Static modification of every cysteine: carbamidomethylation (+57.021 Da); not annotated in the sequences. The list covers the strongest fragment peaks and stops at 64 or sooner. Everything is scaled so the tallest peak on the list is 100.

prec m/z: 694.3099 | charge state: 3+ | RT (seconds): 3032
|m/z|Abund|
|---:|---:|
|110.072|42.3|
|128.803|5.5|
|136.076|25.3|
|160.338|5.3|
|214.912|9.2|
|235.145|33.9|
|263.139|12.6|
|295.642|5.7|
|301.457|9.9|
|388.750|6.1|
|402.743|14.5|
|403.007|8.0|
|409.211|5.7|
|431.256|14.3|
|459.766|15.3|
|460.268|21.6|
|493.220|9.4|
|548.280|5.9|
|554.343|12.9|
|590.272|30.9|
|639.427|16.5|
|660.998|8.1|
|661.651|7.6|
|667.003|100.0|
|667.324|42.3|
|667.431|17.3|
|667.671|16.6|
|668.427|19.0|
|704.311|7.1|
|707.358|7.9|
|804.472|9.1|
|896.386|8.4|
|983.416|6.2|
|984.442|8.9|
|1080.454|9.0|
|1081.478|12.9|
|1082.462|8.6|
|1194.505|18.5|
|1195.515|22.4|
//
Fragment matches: 110.072 (H immonium); 136.076 (Y immonium); 235.145 (a2); 263.139 (b2); 295.642 (y5++); 493.220 (y4); 590.272 (y5); 704.311 (y6)
What it could be:
* YVVVSHTAGSTCDNPASCR (weak, 60%)
* anything else (weak, 40%)
Observed mass: 2079.908 Da

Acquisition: The sample derives from Sus scrofa domesticus. The proteins were cleaved with trypsin. Acquisition: HCD on Q Exactive HF.